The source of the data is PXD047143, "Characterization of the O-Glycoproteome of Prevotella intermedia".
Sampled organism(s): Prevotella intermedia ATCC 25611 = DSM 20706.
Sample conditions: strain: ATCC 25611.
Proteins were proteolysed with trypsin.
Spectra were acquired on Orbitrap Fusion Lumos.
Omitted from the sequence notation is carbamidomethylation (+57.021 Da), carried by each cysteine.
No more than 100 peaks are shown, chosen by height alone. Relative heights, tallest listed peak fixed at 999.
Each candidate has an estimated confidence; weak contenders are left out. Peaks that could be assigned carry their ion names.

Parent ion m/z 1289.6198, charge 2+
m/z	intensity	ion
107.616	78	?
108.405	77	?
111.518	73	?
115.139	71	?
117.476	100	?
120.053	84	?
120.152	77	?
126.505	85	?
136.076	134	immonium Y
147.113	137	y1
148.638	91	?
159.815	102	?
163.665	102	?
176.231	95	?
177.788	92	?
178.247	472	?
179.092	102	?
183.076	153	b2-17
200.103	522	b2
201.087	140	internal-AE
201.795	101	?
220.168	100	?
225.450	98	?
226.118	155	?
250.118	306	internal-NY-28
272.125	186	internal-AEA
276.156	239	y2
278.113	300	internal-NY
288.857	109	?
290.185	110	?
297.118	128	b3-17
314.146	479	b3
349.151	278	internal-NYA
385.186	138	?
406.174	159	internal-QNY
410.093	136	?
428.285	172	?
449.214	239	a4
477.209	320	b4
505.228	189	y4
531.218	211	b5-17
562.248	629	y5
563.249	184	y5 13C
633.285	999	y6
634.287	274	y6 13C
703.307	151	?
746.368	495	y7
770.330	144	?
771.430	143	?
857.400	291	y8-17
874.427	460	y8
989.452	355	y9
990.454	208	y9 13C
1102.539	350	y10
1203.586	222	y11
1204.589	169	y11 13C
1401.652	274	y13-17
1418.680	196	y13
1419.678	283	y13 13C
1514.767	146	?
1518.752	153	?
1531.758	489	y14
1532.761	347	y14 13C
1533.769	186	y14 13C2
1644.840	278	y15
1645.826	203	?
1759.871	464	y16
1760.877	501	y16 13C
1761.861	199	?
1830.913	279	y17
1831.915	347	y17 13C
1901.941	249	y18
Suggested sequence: AQNYAEAAN(deam)LLQSTLDQLAGNDEK (very strong, 99%)
Modified residues: deamidation on N9; Molecular formula: C108H172N30O43; Calculated mass: 2577.2195 Da; Backbone bonds with an ion: 19 of 23; Precursor neutral mass: 2577.225 Da; Residues the ladder does not order: A1-Q2, A5-E6, Q12-S13, N21-D22